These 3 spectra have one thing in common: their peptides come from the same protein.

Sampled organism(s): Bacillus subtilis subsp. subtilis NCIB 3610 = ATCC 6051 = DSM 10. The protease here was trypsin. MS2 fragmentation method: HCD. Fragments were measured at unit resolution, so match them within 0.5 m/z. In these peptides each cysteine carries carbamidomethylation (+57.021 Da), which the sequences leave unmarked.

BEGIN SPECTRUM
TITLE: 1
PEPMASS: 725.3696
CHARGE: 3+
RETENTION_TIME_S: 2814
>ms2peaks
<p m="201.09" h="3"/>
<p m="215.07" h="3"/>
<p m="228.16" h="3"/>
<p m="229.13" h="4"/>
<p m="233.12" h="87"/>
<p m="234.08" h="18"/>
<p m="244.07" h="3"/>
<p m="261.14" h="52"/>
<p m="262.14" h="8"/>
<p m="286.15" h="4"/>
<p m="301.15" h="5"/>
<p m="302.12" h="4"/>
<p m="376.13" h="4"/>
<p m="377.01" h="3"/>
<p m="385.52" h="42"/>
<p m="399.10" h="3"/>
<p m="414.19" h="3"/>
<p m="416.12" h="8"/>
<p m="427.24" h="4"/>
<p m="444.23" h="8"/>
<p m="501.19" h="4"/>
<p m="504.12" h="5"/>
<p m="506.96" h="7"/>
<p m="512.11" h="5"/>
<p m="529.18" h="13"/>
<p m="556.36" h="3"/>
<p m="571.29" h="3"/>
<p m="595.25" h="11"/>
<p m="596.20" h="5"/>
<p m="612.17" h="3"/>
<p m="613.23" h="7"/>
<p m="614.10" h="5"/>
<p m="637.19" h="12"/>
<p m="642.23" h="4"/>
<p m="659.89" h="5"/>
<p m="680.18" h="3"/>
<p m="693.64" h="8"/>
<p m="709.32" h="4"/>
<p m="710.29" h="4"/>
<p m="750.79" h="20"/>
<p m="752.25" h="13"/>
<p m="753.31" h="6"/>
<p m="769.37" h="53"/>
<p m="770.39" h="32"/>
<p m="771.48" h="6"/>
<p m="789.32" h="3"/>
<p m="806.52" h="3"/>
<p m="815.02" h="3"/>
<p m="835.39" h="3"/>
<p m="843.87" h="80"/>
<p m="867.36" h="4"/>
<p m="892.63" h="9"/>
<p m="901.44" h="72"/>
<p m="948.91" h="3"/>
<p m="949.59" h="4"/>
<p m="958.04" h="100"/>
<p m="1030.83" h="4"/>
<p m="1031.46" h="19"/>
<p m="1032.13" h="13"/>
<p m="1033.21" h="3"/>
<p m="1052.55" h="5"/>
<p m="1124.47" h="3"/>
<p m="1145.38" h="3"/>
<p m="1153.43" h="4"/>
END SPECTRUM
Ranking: {"IFIDGENIMEQDPVELRR": 0.99}
Peak assignments:
* 444.23 = y(3)
* 769.37 = y(6)
* 385.52 = y(6)(2+)
* 571.29 = y(9)(2+)
* 693.64 = y(11)(2+)
* 750.79 = y(12)(2+)
* 815.02 = y(13)(2+)
* 843.87 = y(14)(2+)
* 1031.46 = y(17)(2+)
* 261.14 = b(2)
* 789.32 = b(7)
* 427.24 = y(3)-NH3
* 529.18 = b(5)-NH3
* 233.12 = a(2)
* 595.25 = y(15)-H2O(3+) or y(15)-NH3(3+)
* 637.19 = y(10)(2+) or b(11)-H2O(2+)
* 752.25 = b(13)(2+) or y(6)-NH3
* 770.39 = y(6) 13C

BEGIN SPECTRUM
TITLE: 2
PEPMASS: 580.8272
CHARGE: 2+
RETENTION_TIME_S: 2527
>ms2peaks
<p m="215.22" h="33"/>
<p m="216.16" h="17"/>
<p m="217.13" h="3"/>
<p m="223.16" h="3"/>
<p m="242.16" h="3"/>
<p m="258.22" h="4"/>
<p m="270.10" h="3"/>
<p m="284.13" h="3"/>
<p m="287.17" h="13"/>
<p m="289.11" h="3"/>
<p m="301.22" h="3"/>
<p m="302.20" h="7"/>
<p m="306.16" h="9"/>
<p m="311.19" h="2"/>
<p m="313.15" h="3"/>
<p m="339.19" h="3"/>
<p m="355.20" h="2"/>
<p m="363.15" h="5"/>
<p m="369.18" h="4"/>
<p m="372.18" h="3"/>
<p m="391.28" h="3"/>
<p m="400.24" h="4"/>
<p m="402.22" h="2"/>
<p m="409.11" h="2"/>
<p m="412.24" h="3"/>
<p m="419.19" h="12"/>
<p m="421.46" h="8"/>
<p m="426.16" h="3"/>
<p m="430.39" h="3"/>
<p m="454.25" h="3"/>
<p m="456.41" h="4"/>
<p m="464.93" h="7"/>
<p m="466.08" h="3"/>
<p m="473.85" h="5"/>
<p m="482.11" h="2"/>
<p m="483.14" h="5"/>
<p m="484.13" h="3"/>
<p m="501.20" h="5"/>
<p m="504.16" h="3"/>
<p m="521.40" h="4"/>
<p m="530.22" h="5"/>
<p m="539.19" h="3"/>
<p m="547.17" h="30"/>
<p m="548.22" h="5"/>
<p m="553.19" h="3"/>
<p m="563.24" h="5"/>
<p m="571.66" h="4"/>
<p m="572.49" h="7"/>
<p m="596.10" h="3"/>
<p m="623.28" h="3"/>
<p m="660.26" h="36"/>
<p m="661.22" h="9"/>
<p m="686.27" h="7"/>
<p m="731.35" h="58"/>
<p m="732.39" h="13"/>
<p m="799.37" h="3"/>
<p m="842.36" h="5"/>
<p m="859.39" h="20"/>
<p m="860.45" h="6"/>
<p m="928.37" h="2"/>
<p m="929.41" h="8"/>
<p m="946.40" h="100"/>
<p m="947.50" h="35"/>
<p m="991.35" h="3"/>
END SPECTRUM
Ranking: {"TLSQAIQLMR": 0.99}
Peak assignments:
* 306.16 = y(2)
* 419.19 = y(3)
* 547.17 = y(4)
* 660.26 = y(5)
* 731.35 = y(6)
* 859.39 = y(7)
* 946.40 = y(8)
* 215.22 = b(2)
* 302.20 = b(3)
* 501.20 = b(5)
* 289.11 = y(2)-NH3
* 842.36 = y(7)-NH3
* 928.37 = y(8)-H2O
* 929.41 = y(8)-NH3
* 284.13 = b(3)-H2O
* 412.24 = b(4)-H2O
* 483.14 = b(5)-H2O
* 548.22 = y(4) 13C
* 661.22 = y(5) 13C
* 732.39 = y(6) 13C
* 860.45 = y(7) 13C
* 947.50 = y(8) 13C

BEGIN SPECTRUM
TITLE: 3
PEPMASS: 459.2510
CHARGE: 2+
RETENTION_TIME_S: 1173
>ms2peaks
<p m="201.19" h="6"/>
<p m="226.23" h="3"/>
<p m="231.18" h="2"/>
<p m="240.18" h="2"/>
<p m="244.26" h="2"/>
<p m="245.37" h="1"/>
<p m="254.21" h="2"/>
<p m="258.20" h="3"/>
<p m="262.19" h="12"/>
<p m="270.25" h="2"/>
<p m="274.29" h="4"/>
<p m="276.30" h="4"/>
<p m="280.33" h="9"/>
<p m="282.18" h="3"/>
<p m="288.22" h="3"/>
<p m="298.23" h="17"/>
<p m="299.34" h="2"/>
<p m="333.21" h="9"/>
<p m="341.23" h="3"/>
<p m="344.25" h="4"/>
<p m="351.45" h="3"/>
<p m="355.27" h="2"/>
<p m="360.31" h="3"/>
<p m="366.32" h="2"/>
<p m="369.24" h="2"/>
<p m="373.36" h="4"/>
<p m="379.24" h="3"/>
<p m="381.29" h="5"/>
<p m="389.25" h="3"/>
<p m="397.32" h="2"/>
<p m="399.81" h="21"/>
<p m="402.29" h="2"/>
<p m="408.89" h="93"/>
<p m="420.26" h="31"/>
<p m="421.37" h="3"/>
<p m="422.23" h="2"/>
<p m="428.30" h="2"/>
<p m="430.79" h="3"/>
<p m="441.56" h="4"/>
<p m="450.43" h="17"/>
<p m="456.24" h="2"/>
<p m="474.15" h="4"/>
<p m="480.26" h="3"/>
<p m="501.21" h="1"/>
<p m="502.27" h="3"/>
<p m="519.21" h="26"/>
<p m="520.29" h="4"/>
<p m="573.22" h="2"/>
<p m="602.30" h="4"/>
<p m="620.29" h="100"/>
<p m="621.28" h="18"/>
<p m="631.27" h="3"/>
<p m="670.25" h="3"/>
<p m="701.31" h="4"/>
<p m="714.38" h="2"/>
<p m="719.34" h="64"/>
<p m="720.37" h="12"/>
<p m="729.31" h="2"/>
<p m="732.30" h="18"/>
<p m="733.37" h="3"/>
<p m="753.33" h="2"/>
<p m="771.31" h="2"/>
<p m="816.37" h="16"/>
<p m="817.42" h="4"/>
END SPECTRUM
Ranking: {"TPVTVSADK": 0.99}
Peak assignments:
* 262.19 = y(2)
* 333.21 = y(3)
* 420.26 = y(4)
* 519.21 = y(5)
* 620.29 = y(6)
* 719.34 = y(7)
* 816.37 = y(8)
* 408.89 = y(8)(2+)
* 298.23 = b(3)
* 771.31 = b(8)
* 402.29 = y(4)-H2O
* 502.27 = y(5)-NH3
* 602.30 = y(6)-H2O
* 701.31 = y(7)-H2O
* 399.81 = y(8)-H2O(2+)
* 280.33 = b(3)-H2O
* 381.29 = b(4)-H2O
* 480.26 = b(5)-H2O
* 450.43 = p-H2O(2+)
* 421.37 = y(4) 13C
* 520.29 = y(5) 13C
* 621.28 = y(6) 13C
* 720.37 = y(7) 13C
* 817.42 = y(8) 13C

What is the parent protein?
Glycine betaine/carnitine/choline transport ATP-binding protein OpuCA (opuCA, O34992).

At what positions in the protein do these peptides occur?
IFIDGENIMEQDPVELRR (59-76), TPVTVSADK (258-266), TLSQAIQLMR (267-276).

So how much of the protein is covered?
10% of the sequence (37 out of 380 residues).